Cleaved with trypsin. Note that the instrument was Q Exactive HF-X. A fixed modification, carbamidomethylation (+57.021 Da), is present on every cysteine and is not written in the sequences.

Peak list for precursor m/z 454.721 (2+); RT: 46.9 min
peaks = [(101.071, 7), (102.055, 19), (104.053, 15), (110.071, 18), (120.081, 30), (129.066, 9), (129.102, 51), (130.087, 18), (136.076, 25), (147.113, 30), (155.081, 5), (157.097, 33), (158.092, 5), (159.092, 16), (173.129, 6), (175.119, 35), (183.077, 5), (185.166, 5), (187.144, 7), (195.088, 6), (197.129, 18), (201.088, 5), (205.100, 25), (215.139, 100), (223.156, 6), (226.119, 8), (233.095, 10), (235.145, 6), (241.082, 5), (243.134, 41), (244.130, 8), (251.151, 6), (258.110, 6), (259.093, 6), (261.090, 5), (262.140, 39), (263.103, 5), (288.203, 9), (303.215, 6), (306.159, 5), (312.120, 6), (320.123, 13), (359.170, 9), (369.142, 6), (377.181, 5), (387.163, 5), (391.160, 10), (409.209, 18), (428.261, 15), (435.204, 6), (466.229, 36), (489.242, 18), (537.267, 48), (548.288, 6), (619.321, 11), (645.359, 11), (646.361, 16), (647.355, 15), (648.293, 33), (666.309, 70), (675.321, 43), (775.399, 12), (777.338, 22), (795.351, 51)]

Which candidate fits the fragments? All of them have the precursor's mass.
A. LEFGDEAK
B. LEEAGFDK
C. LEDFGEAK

B (LEEAGFDK). Totals of matched b and y ions: 4 for A, 8 for B and 4 for C.

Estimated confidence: 99%
Fragment assignments:
mz,ion
101.07,int(AG-28)
102.06,imm. E
120.08,imm. F
129.07,int(AG)
129.10,y1-18
130.09,y1-17
147.11,y1
183.08,int(EA-18)
201.09,int(EA)
215.14,a2
241.08,int(EE-18)
243.13,b2
244.13,y2-18
258.11,int(EAG)
259.09,int(EE)
262.14,y2
263.10,int(FD)
320.12,int(GFD)
391.16,int(AGFD)
409.21,y3
466.23,y4
537.27,y5
648.29,y6-18
666.31,y6
777.34,y7-18
795.35,y7